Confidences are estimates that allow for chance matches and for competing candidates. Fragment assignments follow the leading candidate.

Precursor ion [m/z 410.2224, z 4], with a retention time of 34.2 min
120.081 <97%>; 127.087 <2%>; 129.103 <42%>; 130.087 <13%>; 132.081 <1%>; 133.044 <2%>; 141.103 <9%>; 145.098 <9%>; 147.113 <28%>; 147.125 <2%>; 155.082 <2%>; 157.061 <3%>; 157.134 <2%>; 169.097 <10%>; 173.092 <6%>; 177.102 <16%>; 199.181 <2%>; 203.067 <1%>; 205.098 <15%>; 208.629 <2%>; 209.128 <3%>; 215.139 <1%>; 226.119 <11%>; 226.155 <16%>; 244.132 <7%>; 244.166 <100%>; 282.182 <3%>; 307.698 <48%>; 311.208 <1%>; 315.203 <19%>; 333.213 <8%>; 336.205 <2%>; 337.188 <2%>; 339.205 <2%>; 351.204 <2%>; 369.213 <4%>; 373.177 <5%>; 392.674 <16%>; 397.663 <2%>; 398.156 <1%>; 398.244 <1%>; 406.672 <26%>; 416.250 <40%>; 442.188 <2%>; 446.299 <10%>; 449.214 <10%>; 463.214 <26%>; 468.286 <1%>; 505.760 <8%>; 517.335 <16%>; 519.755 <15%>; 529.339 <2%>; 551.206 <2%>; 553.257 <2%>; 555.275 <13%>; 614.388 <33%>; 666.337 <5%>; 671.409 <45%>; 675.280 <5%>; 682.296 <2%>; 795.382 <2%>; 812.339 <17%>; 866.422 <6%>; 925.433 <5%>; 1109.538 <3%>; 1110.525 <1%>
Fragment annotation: y1-H2O at 129.103; y1-NH3 at 130.087; immonium C(cam) at 133.044; int AP-CO at 141.103; int TA-CO at 145.098; y1 at 147.113; int TA-H2O at 155.082; int AP at 169.097; int TA at 173.092; y4++ at 208.629; int IT at 215.139; b2-H2O at 226.119; y2-H2O at 226.155; b2 at 244.132; y2 at 244.166; y3 at 315.203; b3 at 373.177; b7-H2O++ at 397.663; b7-NH3++ at 398.156; y4-H2O at 398.244; b7++ at 406.672; y4 at 416.250; b8++ at 463.214; b9++ at 519.755; y5 at 529.339; b10++ at 555.275; b6 at 675.280; b7 at 812.339; b8 at 925.433; b10 at 1109.538
Interpretation: DKEAC[+57.0215]AHLLAITAPK
Probability: 0.99
PTMs: carbamidomethylation on C5
Molecular formula: C71H120N20O22S
Monoisotopic mass: 1636.8607 Da
Explained intensity: 54%
Source protein: Sperm-associated antigen 1 (SPAG1, Q07617)
Position in protein: 821-835
Taxon: Homo sapiens
Neutral mass: 1636.860 Da
Order taken from the database: D1-K2, A4-A6

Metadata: Species sampled: Homo sapiens. Protease: trypsin. Recorded with HCD fragmentation (instrument: Q Exactive HF).